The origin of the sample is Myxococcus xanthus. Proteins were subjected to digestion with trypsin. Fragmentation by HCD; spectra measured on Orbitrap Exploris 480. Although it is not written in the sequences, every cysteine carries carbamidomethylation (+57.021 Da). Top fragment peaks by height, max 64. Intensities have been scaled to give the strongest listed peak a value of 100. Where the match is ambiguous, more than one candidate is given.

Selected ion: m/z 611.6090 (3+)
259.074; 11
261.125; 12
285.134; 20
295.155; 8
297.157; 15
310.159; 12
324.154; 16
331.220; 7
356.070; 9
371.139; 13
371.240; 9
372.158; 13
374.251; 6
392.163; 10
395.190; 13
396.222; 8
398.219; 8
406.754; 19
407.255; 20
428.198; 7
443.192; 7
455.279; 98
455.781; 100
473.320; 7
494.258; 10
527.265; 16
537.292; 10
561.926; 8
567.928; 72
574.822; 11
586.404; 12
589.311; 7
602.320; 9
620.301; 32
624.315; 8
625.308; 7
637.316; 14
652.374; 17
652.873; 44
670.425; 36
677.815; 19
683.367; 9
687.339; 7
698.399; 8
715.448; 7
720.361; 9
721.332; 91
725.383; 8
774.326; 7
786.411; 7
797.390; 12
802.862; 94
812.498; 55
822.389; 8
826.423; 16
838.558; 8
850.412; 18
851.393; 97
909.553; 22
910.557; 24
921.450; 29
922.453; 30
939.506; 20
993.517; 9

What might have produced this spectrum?
MPYSDFTSLSDEERR [99%]

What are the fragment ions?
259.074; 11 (unassigned)
261.125; 12 (unassigned)
285.134; 20 (unassigned)
295.155; 8 (y4++)
297.157; 15 (unassigned)
310.159; 12 (unassigned)
324.154; 16 (unassigned)
331.220; 7 (y2)
356.070; 9 (unassigned)
371.139; 13 (unassigned)
371.240; 9 (unassigned)
372.158; 13 (unassigned)
374.251; 6 (unassigned)
392.163; 10 (b3)
395.190; 13 (unassigned)
396.222; 8 (unassigned)
398.219; 8 (unassigned)
406.754; 19 (unassigned)
407.255; 20 (unassigned)
428.198; 7 (unassigned)
443.192; 7 (unassigned)
455.279; 98 (unassigned)
455.781; 100 (unassigned)
473.320; 7 (unassigned)
494.258; 10 (unassigned)
527.265; 16 (unassigned)
537.292; 10 (unassigned)
561.926; 8 (unassigned)
567.928; 72 (y14+++)
574.822; 11 (unassigned)
586.404; 12 (unassigned)
589.311; 7 (y4)
602.320; 9 (unassigned)
620.301; 32 (y10++)
624.315; 8 (unassigned)
625.308; 7 (unassigned)
637.316; 14 (unassigned)
652.374; 17 (unassigned)
652.873; 44 (unassigned)
670.425; 36 (unassigned)
677.815; 19 (y11++)
683.367; 9 (unassigned)
687.339; 7 (unassigned)
698.399; 8 (unassigned)
715.448; 7 (unassigned)
720.361; 9 (unassigned)
721.332; 91 (y12++)
725.383; 8 (unassigned)
774.326; 7 (unassigned)
786.411; 7 (unassigned)
797.390; 12 (unassigned)
802.862; 94 (y13++)
812.498; 55 (unassigned)
822.389; 8 (unassigned)
826.423; 16 (unassigned)
838.558; 8 (unassigned)
850.412; 18 (unassigned)
851.393; 97 (y14++)
909.553; 22 (unassigned)
910.557; 24 (unassigned)
921.450; 29 (unassigned)
922.453; 30 (unassigned)
939.506; 20 (unassigned)
993.517; 9 (unassigned)
Probable second peptide in the scan: VPAQMPPEAPPELVAKR/3 at m/z 610.67, with 374.251 is y3 | 396.222 is b4 | 473.320 is y4 | 527.265 is b5 | 586.404 is y5 | 624.315 is b6 | 715.448 is y6 | 812.498 is y7 | 850.412 is b8 | 909.553 is y8 | 921.450 is b9